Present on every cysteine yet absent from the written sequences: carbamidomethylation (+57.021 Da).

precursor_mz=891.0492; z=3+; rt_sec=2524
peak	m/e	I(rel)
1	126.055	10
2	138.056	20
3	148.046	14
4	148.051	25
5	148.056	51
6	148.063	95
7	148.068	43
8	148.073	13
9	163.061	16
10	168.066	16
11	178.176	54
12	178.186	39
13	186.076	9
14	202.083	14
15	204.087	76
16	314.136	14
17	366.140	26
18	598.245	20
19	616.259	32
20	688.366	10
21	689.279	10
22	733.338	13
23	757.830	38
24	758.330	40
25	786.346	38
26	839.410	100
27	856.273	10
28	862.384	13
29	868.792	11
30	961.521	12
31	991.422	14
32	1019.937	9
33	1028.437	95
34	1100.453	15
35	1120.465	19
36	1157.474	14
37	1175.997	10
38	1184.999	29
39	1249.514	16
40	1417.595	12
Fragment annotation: [(1028.437, "y20^2"), (758.330, "y14^2+i"), (786.346, "y15^2"), (757.830, "y14^2"), (616.259, "b6"), (1184.999, "y23^2"), (598.245, "b6-18"), (1120.465, "y10"), (1249.514, "y11"), (1100.453, "b11"), (202.083, "b2"), (314.136, "int PSE"), (991.422, "y9"), (1157.474, "b12"), (733.338, "y7"), (862.384, "y8"), (1417.595, "y13"), (1175.997, "y23-18^2")]
Proposed peptide: NSTPSEPDSGQGPPAEEEEGEEEAAK, probability 90%
Elemental formula: C107H163N29O51
Theoretical neutral mass: 2670.1053 Da
Share of listed intensity explained: 40%
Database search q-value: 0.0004
Protein: Hepatoma-derived growth factor (Hdgf, P51859)
Protein positions: 198-223
Taxon: Mus musculus

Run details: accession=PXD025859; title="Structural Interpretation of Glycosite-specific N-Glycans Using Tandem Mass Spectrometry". The protein sample was treated with trypsin for digestion. Note that the data were acquired on Orbitrap Fusion Lumos with HCD fragmentation.